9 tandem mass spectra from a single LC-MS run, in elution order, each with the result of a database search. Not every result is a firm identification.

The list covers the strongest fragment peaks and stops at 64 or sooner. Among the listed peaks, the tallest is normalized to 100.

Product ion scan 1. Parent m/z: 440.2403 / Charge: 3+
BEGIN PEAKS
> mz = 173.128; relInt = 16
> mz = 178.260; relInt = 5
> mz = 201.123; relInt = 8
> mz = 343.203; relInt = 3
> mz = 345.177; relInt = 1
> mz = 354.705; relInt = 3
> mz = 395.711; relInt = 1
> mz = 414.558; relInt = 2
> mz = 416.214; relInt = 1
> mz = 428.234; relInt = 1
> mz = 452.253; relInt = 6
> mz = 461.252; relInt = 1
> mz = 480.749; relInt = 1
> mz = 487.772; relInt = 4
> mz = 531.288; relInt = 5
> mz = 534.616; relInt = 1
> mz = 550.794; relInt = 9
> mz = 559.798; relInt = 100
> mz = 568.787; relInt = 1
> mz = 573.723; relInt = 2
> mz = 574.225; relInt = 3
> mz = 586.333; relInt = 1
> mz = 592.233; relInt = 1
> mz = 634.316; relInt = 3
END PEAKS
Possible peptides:
1. SLGSALRPSTSRS, 0.98
Backbone bonds with an ion: 6 of 12
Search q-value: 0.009
Species: Homo sapiens
Fragment ions: 634.316 y(6), 395.711 y(7)^2+, 452.253 y(8)^2+, 487.772 y(9)^2+, 531.288 y(10)^2+, 559.798 y(11)^2+, 201.123 b(2), 345.177 b(4), 416.214 b(5), 343.203 b(7)^2+, 550.794 y(11)-H2O^2+, 173.128 a(2)

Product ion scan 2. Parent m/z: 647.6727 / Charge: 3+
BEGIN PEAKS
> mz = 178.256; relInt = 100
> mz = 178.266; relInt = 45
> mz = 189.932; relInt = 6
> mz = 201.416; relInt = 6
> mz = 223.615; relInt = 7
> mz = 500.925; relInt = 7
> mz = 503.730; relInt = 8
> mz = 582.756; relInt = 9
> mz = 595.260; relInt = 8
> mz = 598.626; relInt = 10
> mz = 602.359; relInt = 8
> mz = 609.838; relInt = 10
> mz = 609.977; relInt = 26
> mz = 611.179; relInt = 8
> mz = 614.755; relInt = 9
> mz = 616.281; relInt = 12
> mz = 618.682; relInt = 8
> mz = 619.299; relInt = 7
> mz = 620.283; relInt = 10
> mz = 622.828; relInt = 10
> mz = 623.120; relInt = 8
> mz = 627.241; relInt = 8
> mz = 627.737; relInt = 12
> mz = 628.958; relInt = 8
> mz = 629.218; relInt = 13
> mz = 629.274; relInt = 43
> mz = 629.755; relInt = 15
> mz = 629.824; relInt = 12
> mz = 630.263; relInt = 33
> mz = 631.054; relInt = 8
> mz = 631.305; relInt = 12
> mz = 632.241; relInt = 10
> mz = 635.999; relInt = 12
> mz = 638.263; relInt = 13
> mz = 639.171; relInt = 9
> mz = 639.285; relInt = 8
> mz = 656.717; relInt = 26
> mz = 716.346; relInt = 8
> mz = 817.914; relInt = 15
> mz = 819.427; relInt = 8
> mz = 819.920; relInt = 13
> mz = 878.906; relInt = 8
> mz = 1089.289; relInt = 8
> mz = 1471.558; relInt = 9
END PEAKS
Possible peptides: no reliable match

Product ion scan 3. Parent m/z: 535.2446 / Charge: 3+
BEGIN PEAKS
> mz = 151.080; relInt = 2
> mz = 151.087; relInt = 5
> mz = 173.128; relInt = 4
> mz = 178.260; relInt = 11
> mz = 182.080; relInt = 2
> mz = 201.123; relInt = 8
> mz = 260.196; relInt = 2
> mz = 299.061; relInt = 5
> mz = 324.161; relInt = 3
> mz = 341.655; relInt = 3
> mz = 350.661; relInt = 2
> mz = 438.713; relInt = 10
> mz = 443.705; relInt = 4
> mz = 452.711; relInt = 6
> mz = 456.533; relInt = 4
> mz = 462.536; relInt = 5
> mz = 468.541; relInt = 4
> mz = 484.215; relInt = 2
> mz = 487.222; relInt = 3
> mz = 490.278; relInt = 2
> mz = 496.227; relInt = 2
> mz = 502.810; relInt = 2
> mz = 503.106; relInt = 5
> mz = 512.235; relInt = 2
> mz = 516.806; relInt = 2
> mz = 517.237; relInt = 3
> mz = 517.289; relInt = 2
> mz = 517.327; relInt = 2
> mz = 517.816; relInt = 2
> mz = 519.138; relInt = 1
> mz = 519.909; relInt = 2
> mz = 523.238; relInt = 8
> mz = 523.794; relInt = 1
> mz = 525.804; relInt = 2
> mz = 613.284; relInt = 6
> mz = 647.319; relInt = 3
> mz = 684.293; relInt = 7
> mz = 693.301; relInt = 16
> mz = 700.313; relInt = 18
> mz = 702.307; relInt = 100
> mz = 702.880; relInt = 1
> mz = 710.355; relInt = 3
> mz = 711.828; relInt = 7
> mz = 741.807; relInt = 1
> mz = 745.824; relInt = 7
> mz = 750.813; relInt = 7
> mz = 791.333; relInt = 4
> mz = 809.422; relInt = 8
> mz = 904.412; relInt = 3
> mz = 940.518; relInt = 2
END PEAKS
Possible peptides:
1. LSPRDDGYSTKDSY, 0.90
Backbone bonds with an ion: 6 of 13
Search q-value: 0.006
Fragment ions: 182.080 y(1), 512.235 y(4), 613.284 y(5), 700.313 y(6), 350.661 y(6)^2+, 702.307 y(12)^2+, 468.541 y(12)^3+, 745.824 y(13)^2+, 201.123 b(2), 904.412 b(8), 452.711 b(8)^2+, 496.227 b(9)^2+, 711.828 b(13)^2+, 341.655 y(6)-H2O^2+, 693.301 y(12)-H2O^2+, 443.705 b(8)-H2O^2+, 487.222 b(9)-H2O^2+, 173.128 a(2), 484.215 int PRDD

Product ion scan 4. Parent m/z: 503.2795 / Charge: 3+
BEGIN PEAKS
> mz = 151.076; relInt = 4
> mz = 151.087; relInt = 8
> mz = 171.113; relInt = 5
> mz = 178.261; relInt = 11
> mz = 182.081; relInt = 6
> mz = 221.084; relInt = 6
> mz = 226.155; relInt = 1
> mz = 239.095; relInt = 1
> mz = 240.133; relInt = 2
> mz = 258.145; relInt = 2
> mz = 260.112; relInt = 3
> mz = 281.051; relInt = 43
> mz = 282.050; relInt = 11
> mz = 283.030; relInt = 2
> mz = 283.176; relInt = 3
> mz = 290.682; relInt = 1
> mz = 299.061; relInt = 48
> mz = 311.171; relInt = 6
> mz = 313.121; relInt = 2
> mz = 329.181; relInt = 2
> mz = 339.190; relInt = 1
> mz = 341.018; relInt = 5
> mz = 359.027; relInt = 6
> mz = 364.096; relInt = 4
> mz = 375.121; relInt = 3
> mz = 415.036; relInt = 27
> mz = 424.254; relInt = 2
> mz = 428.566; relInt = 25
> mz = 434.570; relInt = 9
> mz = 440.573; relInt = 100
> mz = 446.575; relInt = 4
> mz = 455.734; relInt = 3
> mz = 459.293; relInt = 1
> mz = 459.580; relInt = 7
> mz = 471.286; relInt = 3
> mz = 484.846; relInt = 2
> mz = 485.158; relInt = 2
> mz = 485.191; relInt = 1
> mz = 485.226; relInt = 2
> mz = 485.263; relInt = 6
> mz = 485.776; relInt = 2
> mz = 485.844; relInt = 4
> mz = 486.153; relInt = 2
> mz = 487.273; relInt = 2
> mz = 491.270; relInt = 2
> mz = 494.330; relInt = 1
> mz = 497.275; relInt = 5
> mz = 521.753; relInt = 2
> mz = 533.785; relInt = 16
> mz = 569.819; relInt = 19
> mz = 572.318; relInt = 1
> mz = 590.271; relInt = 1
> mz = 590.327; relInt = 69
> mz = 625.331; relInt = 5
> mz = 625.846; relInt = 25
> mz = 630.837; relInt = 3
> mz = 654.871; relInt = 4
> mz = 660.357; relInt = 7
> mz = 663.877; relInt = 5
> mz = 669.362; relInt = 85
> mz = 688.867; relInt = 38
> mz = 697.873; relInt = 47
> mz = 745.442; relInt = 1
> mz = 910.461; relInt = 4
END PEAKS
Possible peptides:
1. LGSALRPSTSRSLY, 0.99
Backbone bonds with an ion: 8 of 13
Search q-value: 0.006
Species: Homo sapiens
Fragment ions: 182.081 y(1), 625.331 y(5), 910.461 y(8), 455.734 y(8)^2+, 533.785 y(9)^2+, 590.327 y(10)^2+, 625.846 y(11)^2+, 669.362 y(12)^2+, 446.575 y(12)^3+, 697.873 y(13)^2+, 171.113 b(2), 258.145 b(3), 329.181 b(4), 663.877 b(13)^2+, 660.357 y(12)-H2O^2+, 688.867 y(13)-H2O^2+, 240.133 b(3)-H2O, 311.171 b(4)-H2O, 424.254 b(5)-H2O, 290.682 b(6)-H2O^2+, 654.871 b(13)-H2O^2+, 497.275 precursor-H2O^3+

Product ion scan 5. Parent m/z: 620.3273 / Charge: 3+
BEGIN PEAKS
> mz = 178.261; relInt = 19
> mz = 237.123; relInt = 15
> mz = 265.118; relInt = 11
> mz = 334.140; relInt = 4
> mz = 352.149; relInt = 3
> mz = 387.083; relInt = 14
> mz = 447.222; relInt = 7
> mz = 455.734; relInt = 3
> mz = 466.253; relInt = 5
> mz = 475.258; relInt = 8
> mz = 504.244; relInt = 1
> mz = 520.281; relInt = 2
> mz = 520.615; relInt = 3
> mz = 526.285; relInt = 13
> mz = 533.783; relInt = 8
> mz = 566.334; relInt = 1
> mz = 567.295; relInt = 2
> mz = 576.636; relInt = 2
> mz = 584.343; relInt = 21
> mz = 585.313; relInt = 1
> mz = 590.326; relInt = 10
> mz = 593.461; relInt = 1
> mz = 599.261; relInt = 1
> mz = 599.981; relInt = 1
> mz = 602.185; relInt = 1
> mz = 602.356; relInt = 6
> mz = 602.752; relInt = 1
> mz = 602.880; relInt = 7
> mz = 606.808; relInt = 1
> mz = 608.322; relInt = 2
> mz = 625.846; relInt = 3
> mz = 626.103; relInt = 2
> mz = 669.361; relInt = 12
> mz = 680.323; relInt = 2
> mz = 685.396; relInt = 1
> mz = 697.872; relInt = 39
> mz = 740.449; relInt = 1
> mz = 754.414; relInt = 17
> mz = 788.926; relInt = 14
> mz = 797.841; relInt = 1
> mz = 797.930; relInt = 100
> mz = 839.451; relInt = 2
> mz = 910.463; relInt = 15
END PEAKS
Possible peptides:
1. TYSLGSALRPSTSRSLY, 0.99
Backbone bonds with an ion: 10 of 16
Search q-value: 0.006
Species: Homo sapiens
Fragment ions: 910.463 y(8), 455.734 y(8)^2+, 533.783 y(9)^2+, 590.326 y(10)^2+, 625.846 y(11)^2+, 669.361 y(12)^2+, 697.872 y(13)^2+, 754.414 y(14)^2+, 797.930 y(15)^2+, 265.118 b(2), 352.149 b(3), 680.323 b(7), 475.258 b(9)^2+, 567.295 b(11)^2+, 839.451 b(16)^2+, 788.926 y(15)-H2O^2+, 334.140 b(3)-H2O, 447.222 b(4)-H2O, 504.244 b(5)-H2O, 466.253 b(9)-H2O^2+, 237.123 a(2)

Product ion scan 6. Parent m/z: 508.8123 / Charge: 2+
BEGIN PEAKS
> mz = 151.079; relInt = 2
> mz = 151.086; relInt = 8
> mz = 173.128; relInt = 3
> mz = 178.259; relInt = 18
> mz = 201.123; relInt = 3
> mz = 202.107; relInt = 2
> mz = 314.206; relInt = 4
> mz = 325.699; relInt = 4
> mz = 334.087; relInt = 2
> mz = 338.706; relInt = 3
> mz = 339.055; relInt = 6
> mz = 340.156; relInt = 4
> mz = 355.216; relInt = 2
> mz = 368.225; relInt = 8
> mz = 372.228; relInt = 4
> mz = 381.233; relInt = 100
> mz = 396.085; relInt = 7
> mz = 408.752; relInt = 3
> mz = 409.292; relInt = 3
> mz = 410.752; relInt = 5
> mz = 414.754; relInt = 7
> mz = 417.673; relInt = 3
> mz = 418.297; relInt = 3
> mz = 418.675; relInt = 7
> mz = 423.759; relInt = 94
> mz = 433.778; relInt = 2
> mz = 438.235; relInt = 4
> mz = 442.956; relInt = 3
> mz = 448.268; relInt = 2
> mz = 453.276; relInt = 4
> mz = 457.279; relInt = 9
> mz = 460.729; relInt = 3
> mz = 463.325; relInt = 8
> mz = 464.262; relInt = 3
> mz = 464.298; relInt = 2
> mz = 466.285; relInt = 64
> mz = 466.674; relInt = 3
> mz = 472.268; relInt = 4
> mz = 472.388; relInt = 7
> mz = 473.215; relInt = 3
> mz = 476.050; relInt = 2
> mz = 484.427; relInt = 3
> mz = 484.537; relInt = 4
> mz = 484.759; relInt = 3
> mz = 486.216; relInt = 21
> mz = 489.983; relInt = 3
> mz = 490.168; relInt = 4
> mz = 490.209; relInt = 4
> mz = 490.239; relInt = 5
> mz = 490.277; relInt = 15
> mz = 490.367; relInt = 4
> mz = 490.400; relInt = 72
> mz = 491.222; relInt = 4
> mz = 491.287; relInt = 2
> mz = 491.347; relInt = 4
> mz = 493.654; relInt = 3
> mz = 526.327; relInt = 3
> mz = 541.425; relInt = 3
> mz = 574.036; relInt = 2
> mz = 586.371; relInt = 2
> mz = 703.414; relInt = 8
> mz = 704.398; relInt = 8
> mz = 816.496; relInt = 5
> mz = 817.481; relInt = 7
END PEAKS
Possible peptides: unidentified

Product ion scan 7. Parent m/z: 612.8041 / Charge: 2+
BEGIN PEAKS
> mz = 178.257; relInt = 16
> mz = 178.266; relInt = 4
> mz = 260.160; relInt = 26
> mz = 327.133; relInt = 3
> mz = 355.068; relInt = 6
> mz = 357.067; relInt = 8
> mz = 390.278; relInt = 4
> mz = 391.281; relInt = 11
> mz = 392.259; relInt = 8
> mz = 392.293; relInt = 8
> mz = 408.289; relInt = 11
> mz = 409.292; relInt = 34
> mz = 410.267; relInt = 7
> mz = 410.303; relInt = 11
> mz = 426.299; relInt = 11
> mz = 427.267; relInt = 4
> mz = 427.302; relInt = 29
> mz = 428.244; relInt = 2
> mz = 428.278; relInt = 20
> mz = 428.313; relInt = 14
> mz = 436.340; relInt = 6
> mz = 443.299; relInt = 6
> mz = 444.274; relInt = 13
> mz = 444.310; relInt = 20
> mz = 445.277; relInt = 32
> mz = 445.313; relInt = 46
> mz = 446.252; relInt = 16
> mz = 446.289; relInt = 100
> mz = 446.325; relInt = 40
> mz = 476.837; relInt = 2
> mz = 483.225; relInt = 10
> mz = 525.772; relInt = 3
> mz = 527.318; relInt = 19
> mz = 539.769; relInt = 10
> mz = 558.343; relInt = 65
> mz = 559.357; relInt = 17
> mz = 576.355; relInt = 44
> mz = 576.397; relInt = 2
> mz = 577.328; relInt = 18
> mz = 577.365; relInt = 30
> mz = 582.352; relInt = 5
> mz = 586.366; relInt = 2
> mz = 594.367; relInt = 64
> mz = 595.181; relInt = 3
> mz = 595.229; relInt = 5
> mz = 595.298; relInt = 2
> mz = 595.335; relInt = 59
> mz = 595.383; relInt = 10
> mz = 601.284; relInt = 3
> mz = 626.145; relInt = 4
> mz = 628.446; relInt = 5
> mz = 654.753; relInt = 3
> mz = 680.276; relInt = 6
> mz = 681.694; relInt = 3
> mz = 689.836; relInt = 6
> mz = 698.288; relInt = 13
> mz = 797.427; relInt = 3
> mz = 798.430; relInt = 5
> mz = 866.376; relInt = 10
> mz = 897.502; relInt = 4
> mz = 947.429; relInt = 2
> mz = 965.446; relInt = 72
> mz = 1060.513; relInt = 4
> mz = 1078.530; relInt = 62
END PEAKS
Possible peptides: unknown

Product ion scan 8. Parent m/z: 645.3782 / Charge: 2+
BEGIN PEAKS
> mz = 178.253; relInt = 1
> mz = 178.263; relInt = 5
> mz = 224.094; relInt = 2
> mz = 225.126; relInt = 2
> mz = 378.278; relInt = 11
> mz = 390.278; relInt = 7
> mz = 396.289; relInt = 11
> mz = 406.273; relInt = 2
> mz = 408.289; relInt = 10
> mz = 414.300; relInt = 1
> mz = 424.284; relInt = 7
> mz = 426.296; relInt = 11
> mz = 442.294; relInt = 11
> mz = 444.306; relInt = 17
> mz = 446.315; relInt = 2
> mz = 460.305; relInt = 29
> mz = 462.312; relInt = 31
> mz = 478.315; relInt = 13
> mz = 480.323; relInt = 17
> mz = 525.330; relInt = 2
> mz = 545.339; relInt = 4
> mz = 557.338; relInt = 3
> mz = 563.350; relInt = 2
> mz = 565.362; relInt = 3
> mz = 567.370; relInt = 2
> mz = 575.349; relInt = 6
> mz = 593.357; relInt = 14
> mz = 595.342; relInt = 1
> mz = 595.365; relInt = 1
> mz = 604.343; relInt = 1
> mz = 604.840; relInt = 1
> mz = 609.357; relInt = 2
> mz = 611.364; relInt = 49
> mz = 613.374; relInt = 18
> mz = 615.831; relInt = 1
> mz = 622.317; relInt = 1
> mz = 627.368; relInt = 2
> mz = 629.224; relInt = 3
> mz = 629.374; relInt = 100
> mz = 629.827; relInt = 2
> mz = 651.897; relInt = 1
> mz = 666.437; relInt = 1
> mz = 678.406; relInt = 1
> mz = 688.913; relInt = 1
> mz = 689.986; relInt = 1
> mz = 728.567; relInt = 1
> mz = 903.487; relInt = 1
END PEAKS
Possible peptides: no confident match

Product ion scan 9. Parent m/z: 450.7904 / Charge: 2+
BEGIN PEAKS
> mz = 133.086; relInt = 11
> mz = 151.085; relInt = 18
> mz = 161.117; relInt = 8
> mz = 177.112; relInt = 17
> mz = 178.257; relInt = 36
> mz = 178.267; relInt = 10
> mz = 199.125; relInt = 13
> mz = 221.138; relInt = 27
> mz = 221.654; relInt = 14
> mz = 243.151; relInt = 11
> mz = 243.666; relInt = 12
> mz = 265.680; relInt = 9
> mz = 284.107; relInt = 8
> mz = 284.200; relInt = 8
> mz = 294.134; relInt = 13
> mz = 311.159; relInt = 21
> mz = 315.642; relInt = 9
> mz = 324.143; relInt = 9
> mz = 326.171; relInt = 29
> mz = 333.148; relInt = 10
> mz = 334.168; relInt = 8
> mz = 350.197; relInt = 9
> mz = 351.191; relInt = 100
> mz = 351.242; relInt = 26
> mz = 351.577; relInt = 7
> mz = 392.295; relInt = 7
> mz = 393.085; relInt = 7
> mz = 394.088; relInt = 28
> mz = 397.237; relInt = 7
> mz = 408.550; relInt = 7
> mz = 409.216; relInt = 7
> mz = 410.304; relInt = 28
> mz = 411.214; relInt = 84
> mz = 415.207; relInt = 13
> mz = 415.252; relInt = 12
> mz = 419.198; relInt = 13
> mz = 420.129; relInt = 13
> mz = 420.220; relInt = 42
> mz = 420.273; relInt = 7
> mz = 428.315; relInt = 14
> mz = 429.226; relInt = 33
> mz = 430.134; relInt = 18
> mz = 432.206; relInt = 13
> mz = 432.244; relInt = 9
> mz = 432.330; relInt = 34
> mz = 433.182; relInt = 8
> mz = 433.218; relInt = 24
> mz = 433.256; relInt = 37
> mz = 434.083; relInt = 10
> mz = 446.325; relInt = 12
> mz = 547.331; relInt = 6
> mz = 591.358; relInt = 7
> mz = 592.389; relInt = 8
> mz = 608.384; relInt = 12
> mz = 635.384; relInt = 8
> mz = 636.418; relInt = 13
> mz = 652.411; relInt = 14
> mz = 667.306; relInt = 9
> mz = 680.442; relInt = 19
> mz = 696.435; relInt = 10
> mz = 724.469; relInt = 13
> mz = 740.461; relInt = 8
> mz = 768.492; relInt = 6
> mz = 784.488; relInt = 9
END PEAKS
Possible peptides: no peptide assigned

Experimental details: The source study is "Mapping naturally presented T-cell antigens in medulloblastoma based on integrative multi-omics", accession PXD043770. Organism: Homo sapiens. Protease digestion: not performed. Tandem mass spectra were obtained on Orbitrap Fusion Lumos by means of CID fragmentation.